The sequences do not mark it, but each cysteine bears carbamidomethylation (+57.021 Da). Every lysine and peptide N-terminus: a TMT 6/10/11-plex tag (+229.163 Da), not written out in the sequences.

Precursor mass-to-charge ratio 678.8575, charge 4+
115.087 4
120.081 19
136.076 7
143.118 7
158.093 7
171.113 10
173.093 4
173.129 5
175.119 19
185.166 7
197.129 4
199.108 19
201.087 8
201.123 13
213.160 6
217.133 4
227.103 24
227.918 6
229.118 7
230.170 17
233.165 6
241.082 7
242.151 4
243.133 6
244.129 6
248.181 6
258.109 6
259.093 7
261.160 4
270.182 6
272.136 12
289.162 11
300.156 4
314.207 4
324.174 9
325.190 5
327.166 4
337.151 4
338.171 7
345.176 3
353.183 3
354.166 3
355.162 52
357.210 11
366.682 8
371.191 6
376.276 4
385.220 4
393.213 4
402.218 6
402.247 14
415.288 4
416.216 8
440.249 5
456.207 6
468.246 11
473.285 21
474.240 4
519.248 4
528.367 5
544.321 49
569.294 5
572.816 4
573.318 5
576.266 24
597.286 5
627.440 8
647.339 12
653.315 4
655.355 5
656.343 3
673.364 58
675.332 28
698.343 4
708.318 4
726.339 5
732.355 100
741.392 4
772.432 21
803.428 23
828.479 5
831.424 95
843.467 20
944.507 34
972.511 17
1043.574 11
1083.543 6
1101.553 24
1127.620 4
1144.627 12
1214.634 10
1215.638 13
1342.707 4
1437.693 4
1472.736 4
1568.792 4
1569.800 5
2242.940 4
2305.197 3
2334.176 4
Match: ECGVGVIVTPEQIEEAVEAAINR
Confidence: high, 99%
Competing matches: none
Chemical formula: C113[13C]4H195N30[15N]O40S | Bonds covered: 20 of 22 | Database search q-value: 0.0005 | From protein: Glutamine--tRNA ligase (QARS1, P47897) | Position in protein: 110-132 | Stretches of unproven order: E1-C2, P10-E11
What each peak is:
int. AV-28: 143.118
y(1)-17: 158.093
int. AV: 171.113
int. EA-28: 173.093
int. VT-28: 173.129
y(1): 175.119
int. VI-28: 185.166
int. TP: 199.108
int. EA: 201.087
int. VT: 201.123
int. VI: 213.160
int. PE: 227.103
int. VE: 229.118
whole tag: 230.170
int. EE-18: 241.082
int. QI: 242.151
int. IE: 243.133
int. EQ: 258.109
int. EE: 259.093
int. GVI: 270.182
y(2)-17: 272.136
y(2): 289.162
int. EAV: 300.156
int. IVT: 314.207
int. PEQ-18: 337.151
int. EQI-18: 353.183
int. PEQ: 355.162
int. EQI: 371.191
y(3)-17: 385.220
y(3): 402.247
int. TPEQ: 456.207
int. PEQI: 468.246
y(4): 473.285
b(2): 519.248
y(5): 544.321
b(3): 576.266
int. PEQIE: 597.286
a(4): 647.339
y(6)-18: 655.355
y(6)-17: 656.343
y(6): 673.364
b(4): 675.332
b(5): 732.355
y(7): 772.432
a(6): 803.428
b(6): 831.424
y(8): 843.467
b(7): 944.507
y(9): 972.511
b(8): 1043.574
y(10)-18: 1083.543
y(10): 1101.553
b(9): 1144.627
y(11): 1214.634
y(11) isotope: 1215.638
y(12): 1342.707
y(14): 1568.792
y(14) isotope: 1569.800

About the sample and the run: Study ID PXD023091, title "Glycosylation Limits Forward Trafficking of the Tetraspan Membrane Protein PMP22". The sample is from Homo sapiens. The sample: strain: HEK293; material: cell lysate; treatment: anti-myc co-immunoprecipitation (PMP22 bait); extract: anti-myc immunoprecipitate; method: TMT 6-plex, MudPIT LC-MS/MS. Digestion was done with trypsin. Note that fragmentation was by HCD.